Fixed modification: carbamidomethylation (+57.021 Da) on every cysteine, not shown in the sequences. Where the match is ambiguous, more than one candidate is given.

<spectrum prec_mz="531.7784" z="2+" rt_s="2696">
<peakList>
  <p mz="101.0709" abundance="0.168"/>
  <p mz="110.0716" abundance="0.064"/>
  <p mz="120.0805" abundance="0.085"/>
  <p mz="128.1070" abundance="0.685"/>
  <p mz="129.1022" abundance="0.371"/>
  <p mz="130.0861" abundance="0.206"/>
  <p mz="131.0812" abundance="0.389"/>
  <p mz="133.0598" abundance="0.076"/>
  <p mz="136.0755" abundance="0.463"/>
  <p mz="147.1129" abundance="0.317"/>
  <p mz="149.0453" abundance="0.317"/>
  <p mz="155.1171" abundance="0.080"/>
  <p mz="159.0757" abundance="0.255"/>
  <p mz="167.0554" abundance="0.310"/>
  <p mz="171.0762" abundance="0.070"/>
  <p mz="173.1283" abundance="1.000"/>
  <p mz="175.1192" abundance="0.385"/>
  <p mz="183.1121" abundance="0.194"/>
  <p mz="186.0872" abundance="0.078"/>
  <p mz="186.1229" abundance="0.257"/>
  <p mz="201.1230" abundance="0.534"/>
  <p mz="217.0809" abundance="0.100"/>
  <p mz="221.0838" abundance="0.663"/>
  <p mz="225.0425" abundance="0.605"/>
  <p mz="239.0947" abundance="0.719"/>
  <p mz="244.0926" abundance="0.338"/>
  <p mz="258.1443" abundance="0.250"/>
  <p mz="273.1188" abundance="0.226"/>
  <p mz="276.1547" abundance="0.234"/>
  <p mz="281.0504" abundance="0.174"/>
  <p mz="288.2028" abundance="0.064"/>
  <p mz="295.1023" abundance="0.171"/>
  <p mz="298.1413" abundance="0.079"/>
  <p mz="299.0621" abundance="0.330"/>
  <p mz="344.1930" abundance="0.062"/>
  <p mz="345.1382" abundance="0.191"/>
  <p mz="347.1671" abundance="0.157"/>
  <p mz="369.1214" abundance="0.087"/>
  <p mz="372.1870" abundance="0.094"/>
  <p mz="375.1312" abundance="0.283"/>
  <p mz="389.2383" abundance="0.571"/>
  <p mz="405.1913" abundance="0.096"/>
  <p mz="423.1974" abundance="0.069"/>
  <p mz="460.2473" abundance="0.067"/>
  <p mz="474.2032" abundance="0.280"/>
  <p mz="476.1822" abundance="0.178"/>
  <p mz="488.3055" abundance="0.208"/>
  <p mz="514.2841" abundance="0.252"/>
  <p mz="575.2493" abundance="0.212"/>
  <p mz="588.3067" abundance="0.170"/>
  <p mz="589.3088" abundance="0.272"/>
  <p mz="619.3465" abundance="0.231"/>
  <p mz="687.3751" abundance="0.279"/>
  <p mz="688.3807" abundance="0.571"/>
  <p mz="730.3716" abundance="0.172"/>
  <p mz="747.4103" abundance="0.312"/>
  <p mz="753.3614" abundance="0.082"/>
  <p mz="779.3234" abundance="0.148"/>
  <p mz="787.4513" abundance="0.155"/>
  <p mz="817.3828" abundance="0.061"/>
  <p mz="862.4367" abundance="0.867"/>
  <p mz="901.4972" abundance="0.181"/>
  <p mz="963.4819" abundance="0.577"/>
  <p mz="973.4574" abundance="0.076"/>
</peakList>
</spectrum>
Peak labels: 147.1129 is y1; 276.1547 is y2; 389.2383 is y3; 488.3055 is y4; 619.3465 is y5; 747.4103 is y6; 862.4367 is y7; 963.4819 is y8; 201.1230 is b2; 575.2493 is b5; 129.1022 is y1-H2O; 130.0861 is y1-NH3; 258.1443 is y2-H2O; 730.3716 is y6-NH3; 183.1121 is b2-H2O; 298.1413 is b3-H2O; 173.1283 is a2; 345.1382 is internal-TDQ; 375.1312 is internal-DQM; 474.2032 is internal-DQMV; 476.1822 is internal-TDQM; 101.0709 is immonium Q
Suggested sequence: VTDQMVIEK (confident, 99%)
Modified residues: none
Elemental formula: C45H79N11O16S
Precursor mass error: -0.4 ppm
Matched intensity: 43%
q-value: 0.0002
Neutral mass: 1061.542 Da
Order not fixed by the main ion series: none

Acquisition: The proteins had been digested by trypsin. The instrument in this experiment was Q Exactive HF; ions were fragmented by HCD.